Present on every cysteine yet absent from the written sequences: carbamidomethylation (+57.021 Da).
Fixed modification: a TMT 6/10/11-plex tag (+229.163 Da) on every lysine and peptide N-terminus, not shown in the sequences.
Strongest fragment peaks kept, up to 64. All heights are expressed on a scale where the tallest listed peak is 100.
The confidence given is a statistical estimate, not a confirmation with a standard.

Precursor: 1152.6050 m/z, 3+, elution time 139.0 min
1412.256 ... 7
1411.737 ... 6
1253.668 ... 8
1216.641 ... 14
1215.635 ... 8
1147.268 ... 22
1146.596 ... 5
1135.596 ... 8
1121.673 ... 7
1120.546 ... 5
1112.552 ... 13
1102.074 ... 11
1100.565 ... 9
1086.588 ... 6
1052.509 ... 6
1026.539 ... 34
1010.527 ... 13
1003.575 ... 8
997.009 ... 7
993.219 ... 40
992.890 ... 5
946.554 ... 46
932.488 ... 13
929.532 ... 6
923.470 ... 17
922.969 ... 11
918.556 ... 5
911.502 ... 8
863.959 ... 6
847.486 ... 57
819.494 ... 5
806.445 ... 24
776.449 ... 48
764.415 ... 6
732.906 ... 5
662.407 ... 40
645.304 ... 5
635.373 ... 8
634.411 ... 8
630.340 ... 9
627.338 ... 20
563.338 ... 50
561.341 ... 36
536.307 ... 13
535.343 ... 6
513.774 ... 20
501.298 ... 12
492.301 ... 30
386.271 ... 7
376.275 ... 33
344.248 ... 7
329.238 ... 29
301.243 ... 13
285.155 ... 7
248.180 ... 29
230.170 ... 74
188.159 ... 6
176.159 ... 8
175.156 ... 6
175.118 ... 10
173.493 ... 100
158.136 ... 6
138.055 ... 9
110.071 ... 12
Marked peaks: 376.275 [y(1) +K] | 536.307 [y(2) +C] | 635.373 [y(3) +V] | 764.415 [y(4) +E] | 1121.673 [y(5) +K] | 561.341 [y(5)(2+)] | 732.906 [y(8)(2+) +VED] | 806.445 [y(9)(2+) +F] | 863.959 [y(10)(2+) +D] | 932.488 [y(11)(2+) +H] | 997.009 [y(12)(2+) +E] | 1102.074 [y(14)(2+) +PL] | 1215.635 [y(16)(2+) +LN] | 386.271 [b(1) +R] | 501.298 [b(2) +D] | 630.340 [b(3) +E] | 1026.539 [b(7)] | 513.774 [b(7)(2+)] | 1253.668 [b(9) +LN] | 627.338 [b(9)(2+)] | 922.969 [b(14)(2+)] | 1146.596 [prec-H2O(3+)] | 110.071 [immonium H] | 230.170 [intact tag] | 923.470 [b(14)(2+) M+1]
Proposed peptide: RDELPADLNPLEHDFVEDKEVCK, 0.99
Elemental formula: C143[13C]12H246N35[15N]3O48S
Share of listed intensity explained: 37%
Bond coverage: 15 of 22
Stretches of unproven order: L4-D7, L8-N9, P10-L11, V16-D18

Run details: Sample source (organism): Sus scrofa domesticus. Sample details: strain: Large White; material: myocardial tissue. Enzyme used for proteolysis: trypsin. Tandem mass spectra were obtained on Orbitrap Fusion by means of HCD fragmentation.